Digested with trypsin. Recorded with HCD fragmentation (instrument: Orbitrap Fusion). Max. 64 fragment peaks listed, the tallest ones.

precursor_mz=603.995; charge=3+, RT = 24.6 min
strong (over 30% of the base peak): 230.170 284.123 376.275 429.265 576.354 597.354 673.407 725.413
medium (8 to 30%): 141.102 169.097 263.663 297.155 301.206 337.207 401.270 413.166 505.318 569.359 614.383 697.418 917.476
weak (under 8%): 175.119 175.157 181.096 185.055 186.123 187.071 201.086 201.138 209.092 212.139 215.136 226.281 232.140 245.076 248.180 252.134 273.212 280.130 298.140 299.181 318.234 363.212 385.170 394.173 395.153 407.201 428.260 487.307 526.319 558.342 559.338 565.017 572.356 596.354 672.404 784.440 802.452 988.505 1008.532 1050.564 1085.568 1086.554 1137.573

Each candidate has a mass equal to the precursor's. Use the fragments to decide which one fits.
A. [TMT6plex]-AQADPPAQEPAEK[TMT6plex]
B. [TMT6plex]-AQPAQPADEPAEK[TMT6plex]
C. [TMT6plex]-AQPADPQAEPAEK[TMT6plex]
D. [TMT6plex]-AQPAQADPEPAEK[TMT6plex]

Chosen: B ([TMT6plex]-AQPAQPADEPAEK[TMT6plex]). How many b and y ions does each candidate match? 10 for A, 16 for B, 12 for C and 14 for D.

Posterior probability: 99%
Assigned peaks:
141.102,int(PA-CO)
169.097,int(PA)
187.071,int(AD)
201.086,int(AE)
230.170,whole tag
245.076,int(DE)
273.212,a1
280.130,int(EPA-H2O)
284.123,int(PAD)
297.155,int(QPA)
298.140,int(EPA)
301.206,b1
337.207,y4²⁺
376.275,y1
401.270,a2
413.166,int(PADE)
429.265,b2
487.307,y2-H2O
505.318,y2
526.319,b3
558.342,y3-H2O
569.359,a4
576.354,y3
597.354,b4
673.407,y4
697.418,a5
725.413,b5
784.440,y5-H2O
802.452,y5
917.476,y6
988.505,y7
1008.532,b8
1085.568,y8
1137.573,b9